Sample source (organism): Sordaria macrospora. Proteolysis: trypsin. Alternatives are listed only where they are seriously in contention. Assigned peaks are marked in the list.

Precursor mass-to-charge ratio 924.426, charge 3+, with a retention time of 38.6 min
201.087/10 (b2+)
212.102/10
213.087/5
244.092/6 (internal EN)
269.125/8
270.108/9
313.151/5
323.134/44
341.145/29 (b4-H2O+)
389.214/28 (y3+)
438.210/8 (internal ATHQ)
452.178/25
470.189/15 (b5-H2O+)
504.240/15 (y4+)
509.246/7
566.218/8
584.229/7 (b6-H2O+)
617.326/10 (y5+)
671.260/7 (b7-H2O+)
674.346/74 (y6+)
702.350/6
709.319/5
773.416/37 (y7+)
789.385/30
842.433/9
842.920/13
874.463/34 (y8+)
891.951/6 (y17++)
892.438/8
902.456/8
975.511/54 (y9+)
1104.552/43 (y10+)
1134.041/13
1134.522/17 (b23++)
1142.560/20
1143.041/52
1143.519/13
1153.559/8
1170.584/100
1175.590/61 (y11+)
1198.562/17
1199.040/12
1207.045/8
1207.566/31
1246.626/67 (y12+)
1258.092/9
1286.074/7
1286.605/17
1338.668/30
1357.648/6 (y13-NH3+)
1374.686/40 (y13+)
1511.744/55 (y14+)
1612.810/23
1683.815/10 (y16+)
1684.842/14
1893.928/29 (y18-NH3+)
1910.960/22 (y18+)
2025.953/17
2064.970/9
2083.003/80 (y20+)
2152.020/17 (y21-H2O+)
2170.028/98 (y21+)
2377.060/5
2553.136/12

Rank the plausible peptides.
EAGTENSGDQVATHQAAETTVGLDVDR, probability 0.99

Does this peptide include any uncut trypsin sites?
Missed sites: 0.

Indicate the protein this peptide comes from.
Uncharacterized protein (SMACR_01923, A0A8S8ZCA2), residues 166 to 192.